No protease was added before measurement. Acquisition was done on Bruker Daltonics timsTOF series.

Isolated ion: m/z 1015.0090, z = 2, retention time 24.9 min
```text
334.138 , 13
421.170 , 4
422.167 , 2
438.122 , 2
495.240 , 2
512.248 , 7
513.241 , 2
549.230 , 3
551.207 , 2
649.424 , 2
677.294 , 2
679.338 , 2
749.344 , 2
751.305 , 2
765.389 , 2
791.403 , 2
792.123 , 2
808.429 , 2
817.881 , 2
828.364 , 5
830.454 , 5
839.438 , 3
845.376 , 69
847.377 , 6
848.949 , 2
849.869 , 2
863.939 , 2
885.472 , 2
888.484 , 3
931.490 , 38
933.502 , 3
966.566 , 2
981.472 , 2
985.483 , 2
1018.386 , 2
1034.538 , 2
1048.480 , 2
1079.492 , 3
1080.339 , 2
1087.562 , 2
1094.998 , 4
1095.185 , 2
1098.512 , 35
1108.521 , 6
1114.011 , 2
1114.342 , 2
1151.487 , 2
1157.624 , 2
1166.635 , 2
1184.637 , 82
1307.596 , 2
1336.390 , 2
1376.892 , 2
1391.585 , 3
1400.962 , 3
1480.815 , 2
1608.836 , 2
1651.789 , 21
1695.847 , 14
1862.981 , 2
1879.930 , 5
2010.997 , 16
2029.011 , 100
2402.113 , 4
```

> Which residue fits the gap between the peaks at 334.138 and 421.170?
Observed difference: 87.032. Matching residue: serine (S). Residue mass: 87.032.

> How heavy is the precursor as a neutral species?
Applying (m/z − 1.00728) × 2 yields 2028.003 Da.

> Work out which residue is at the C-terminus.
Methionine, i.e. M.

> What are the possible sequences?
YTLPRQATPGVPAQQSPSM [0.99]

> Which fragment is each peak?
334.138 = y3, 421.170 = y4, 549.230 = y5, 677.294 = y6, 845.376 = y8, 1098.512 = y11, 1651.789 = y16, 933.502 = y18++, 830.454 = b7, 931.490 = b8, 1184.637 = b11, 1480.815 = b14, 1608.836 = b15, 1695.847 = b16, 1879.930 = b18, 828.364 = y8-NH3, 817.881 = y16-NH3++, 1166.635 = b11-H2O, 839.438 = b16-H2O++, 888.484 = b17-NH3++, 1862.981 = b18-NH3, 2029.011 = precursor, 512.248 = int. PAQQS

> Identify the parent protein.
Lysine-specific histone demethylase 1A (KDM1A, O60341), residues 834 to 852.

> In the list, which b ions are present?
b7, b8, b11, b14, b15, b16 and b18.